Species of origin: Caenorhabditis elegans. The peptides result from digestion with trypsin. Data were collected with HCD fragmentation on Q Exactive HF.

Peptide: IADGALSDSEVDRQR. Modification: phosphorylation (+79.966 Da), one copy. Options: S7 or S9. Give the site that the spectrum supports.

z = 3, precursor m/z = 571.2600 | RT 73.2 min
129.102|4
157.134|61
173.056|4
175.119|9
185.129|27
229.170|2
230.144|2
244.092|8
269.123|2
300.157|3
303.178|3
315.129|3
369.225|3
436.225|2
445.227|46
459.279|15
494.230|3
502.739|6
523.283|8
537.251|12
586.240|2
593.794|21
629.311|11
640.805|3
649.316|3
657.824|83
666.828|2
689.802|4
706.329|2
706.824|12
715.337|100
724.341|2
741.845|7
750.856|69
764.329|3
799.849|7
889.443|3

Ion evidence (y7++ at 445.227, y8++ at 502.739 and y7 at 889.443) fits S7, not S9. Localized to S7: IADGALS(+79.97)DSEVDRQR.

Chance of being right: 99%
Annotated peaks: a2 (157.134); int(DG) (173.056); y1 (175.119); b2 (185.129); y3++ (230.144); int(ADG) (244.092); b3 (300.157); y2 (303.178); int(ADGA) (315.129); y7-H2O++ (436.225); y7++ (445.227); y3 (459.279); y8-NH3++ (494.230); y8++ (502.739); b6-H2O (523.283); y9-H3PO4++ (537.251); y9++ (586.240); y10-H3PO4++ (593.794); y11-H3PO4++ (629.311); y12-H3PO4++ (657.824); y13-H3PO4++ (715.337); y14-H3PO4++ (750.856); y13++ (764.329); y14++ (799.849); y7 (889.443)